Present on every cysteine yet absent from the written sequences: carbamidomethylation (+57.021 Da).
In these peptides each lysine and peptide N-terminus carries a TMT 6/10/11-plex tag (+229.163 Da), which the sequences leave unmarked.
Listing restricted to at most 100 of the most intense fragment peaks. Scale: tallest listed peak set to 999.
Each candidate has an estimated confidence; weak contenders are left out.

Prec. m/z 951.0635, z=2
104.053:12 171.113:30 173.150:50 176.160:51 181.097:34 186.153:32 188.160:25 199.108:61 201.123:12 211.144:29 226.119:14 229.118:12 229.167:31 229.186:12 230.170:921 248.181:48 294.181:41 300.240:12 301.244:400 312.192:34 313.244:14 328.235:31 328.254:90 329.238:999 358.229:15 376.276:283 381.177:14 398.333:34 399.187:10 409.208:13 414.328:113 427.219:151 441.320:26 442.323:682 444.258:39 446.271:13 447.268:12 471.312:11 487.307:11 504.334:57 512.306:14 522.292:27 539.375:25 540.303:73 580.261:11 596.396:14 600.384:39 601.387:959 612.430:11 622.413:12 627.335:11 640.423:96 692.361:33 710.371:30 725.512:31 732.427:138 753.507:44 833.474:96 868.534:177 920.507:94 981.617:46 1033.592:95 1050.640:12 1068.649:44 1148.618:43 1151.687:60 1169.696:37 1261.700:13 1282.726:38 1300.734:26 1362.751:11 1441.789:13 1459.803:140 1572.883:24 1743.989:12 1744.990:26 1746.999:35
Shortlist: {"VLPTIDLSTMPQK": 0.99}
Mods: only the fixed ones; Elemental formula: C80[13C]8H151N17[15N]2O24S; Calculated mass: 1900.1109 Da; Precursor error: +0.8 ppm; Cleavages seen: 12 of 12; From protein: Titin (Ttn, A2ASS6); Position in protein: 31523-31535; Taxon: Mus musculus
Marked peaks: 104.053 (M immonium) | 171.113 (int PT-CO) | 181.097 (int PT-H2O) | 199.108 (int PT) | 201.123 (int LS) | 211.144 (int LP) | 226.119 (int PQ) | 229.118 (int ID) | 230.170 (whole tag) | 294.181 (int LPT-H2O) | 301.244 (a1+) | 312.192 (int LPT) | 329.238 (b1+) | 376.276 (y1+) | 414.328 (a2+) | 427.219 (int PTID) | 442.323 (b2+) | 487.307 (y2-NH3+) | 504.334 (y2+) | 539.375 (b3+) | 540.303 (int PTIDL) | 601.387 (y3+) | 612.430 (a4+) | 622.413 (b4-H2O+) | 627.335 (int PTIDLS) | 640.423 (b4+) | 725.512 (a5+) | 732.427 (y4+) | 753.507 (b5+) | 833.474 (y5+) | 868.534 (b6+) | 920.507 (y6+) | 981.617 (b7+) | 1033.592 (y7+) | 1050.640 (b8-H2O+) | 1068.649 (b8+) | 1148.618 (y8+) | 1151.687 (b9-H2O+) | 1169.696 (b9+) | 1261.700 (y9+) | 1282.726 (b10-H2O+) | 1300.734 (b10+) | 1362.751 (y10+) | 1441.789 (y11-H2O+) | 1459.803 (y11+) | 1572.883 (y12+)

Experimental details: Taxon: Mus musculus. Left ventricles homogenized and sonicated, trypsin digested, TMT 10-plex labelled, high-pH reversed-phase fractionated; nanoLC on Easy-nLC, 120 min gradient, Q-Exactive HF DDA top 15. The sample: strain: C57BL/6J; material: heart left ventricle. Proteolytic enzyme: trypsin. Fragmentation by HCD.